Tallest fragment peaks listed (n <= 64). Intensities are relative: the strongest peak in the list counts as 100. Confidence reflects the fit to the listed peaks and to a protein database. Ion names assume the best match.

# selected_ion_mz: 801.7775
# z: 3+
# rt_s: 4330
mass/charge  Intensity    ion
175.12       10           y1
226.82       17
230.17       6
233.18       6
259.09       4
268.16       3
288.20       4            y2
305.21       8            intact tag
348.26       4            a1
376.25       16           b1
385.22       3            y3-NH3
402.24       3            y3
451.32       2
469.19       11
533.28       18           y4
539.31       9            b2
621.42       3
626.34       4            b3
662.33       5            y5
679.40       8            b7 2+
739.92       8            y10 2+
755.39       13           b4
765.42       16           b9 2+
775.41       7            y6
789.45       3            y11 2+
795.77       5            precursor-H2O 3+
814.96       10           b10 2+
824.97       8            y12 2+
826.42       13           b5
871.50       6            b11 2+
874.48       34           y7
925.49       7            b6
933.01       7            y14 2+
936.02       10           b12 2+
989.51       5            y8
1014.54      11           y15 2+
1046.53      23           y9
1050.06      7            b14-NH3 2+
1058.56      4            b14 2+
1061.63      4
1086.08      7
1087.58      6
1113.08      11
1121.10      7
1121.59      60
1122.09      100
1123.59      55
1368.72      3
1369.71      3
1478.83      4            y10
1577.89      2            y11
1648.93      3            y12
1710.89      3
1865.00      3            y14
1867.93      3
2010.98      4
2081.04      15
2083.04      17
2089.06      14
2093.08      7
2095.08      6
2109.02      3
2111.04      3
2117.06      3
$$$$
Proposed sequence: [TMTpro]-AYSEAVK[TMTpro]GDVLEMNIR (secure, 99%)
PTMs: a TMTpro tag on the N-terminus and a TMTpro tag on K7 | Molecular formula: C93[13C]14H177N23[15N]4O32S | Calculated monoisotopic mass: 2402.3125 Da | Intensity explained: 44% | Backbone bonds with an ion: 15 of 15 | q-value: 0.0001 | Order not fixed by the main ion series: none

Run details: Enzymatic digestion was performed using trypsin. The instrument in this experiment was Orbitrap Fusion Lumos.